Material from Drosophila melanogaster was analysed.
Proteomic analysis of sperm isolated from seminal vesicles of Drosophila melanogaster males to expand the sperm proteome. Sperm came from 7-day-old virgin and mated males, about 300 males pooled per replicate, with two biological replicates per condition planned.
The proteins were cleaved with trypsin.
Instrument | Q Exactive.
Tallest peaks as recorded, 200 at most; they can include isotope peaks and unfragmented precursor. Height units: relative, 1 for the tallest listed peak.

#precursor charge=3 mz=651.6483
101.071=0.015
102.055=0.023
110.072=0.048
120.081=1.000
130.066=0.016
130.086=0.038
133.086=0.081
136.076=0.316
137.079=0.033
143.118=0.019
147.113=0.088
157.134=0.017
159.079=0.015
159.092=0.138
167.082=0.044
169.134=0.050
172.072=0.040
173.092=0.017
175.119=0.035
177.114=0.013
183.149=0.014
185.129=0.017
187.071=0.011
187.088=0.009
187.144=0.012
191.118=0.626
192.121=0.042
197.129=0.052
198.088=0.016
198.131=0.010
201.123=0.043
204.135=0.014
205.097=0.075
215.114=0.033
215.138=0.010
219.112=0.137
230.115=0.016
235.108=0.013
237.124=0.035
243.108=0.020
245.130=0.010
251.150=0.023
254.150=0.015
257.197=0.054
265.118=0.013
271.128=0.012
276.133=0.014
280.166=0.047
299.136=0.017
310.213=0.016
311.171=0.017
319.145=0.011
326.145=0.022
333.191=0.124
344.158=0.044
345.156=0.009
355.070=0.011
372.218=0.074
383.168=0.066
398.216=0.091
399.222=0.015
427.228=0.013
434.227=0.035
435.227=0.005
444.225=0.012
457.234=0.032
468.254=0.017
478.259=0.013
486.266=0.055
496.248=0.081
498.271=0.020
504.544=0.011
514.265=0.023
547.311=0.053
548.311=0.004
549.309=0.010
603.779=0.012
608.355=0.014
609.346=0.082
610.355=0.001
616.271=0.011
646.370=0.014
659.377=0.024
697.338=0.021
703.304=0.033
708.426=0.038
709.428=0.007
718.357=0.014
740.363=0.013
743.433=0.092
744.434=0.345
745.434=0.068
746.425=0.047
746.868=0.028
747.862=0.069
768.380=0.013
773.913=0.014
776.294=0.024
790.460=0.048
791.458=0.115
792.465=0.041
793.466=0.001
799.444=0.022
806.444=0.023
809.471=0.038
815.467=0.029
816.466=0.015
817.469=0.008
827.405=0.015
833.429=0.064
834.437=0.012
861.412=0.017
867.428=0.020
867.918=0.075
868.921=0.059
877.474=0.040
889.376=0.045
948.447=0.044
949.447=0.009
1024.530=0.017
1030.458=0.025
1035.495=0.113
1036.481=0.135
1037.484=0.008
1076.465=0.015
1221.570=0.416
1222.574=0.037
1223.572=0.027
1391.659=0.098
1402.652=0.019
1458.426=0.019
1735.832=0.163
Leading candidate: AFGGGATGIWSN(deam)SHYIWK
Probability correct: 0.98
Other possibilities: none
Share of listed intensity explained: 53% | Cleavages seen: 11 of 17 | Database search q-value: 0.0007 | Species: Drosophila melanogaster | Order taken from the database: A1-F2, G4-A6, G8-I9, S13-H14, Y15-I16
Peaks accounted for: {"110.072": "imm H", "120.081": "imm F", "130.086": "y1-NH3", "136.076": "imm Y", "137.079": "imm Y iso1", "147.113": "y1", "159.092": "imm W", "172.072": "GGG internal", "173.092": "AT internal", "191.118": "a2", "192.121": "a2 iso1", "205.097": "FG internal", "219.112": "b2", "230.115": "GAT internal", "243.108": "GGGA internal", "276.133": "b3", "333.191": "y2", "444.225": "GIWS internal", "609.346": "y4", "610.355": "y4 iso1", "746.868": "y12++", "833.429": "y6", "834.437": "y6 iso1", "867.918": "y16++", "948.447": "y7", "949.447": "y7 iso1", "1035.495": "y8", "1221.570": "y9", "1222.574": "y9 iso1", "1223.572": "y9 iso2", "1391.659": "y11"}